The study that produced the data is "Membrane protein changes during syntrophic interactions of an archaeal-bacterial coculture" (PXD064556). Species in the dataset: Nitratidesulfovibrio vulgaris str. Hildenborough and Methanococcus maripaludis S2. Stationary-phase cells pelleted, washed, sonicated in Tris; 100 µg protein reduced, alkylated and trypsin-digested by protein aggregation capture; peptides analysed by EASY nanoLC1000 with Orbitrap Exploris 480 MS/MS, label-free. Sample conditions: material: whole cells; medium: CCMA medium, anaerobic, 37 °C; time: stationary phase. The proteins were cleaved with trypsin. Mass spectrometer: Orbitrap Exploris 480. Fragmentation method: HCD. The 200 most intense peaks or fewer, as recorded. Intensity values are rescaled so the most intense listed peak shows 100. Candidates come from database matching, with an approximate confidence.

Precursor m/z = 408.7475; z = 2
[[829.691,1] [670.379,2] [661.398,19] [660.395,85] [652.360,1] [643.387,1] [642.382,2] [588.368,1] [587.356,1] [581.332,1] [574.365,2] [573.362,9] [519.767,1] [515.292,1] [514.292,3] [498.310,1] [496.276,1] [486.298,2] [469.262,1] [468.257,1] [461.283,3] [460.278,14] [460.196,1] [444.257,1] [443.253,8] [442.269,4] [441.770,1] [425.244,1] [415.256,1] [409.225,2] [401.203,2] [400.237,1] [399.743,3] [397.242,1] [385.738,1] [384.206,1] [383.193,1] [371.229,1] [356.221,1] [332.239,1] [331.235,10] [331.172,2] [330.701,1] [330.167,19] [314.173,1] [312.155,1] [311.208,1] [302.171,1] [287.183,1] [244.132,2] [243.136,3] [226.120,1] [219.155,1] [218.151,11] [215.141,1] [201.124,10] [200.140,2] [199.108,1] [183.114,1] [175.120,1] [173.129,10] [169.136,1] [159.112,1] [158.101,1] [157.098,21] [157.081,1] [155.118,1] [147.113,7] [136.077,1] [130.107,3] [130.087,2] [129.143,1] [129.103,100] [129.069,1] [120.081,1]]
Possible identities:
#1 GVSLELAK (prob. 0.99)
PTMs: none | Monoisotopic mass: 815.4753 Da | Precursor error: +6.3 ppm | Explained intensity: 89% | Protein: Large ribosomal subunit protein uL16 (rplP, Q72CH3) | Precursor neutral mass: 815.480 Da | Order not shown by the fragments: G1-V2
Peak labels:
| m/z | ion |
|---|---|
| 147.113 | y(1) |
| 218.151 | y(2) |
| 331.235 | y(3) |
| 460.278 | y(4) |
| 573.362 | y(5) |
| 287.183 | y(5)^2 |
| 660.395 | y(6) |
| 330.701 | y(6)^2 |
| 157.098 | b(2) |
| 244.132 | b(3) |
| 670.379 | b(7) |
| 130.087 | y(1)-NH3 |
| 200.140 | y(2)-H2O |
| 201.124 | y(2)-NH3 |
| 442.269 | y(4)-H2O |
| 443.253 | y(4)-NH3 |
| 642.382 | y(6)-H2O |
| 371.229 | y(7)-H2O^2 |
| 226.120 | b(3)-H2O |
| 581.332 | b(6)-H2O |
| 129.103 | a(2) |
| 399.743 | prec-H2O^2 |
| 400.237 | prec-NH3^2 |
| 215.141 | int LE-CO |
| 243.136 | int LE |
| 312.155 | int SLE-H2O |
| 314.173 | int ELA |
| 330.167 | int SLE |
| 356.221 | int LEL |
| 130.107 | a(2) isotope |
| 158.101 | b(2) isotope |
| 219.155 | y(2) isotope |
| 331.172 | int SLE isotope |
| 332.239 | y(3) isotope |
| 444.257 | y(4)-NH3 isotope |
| 461.283 | y(4) isotope |
| 574.365 | y(5) isotope |
| 643.387 | y(6)-H2O isotope |
| 661.398 | y(6) isotope |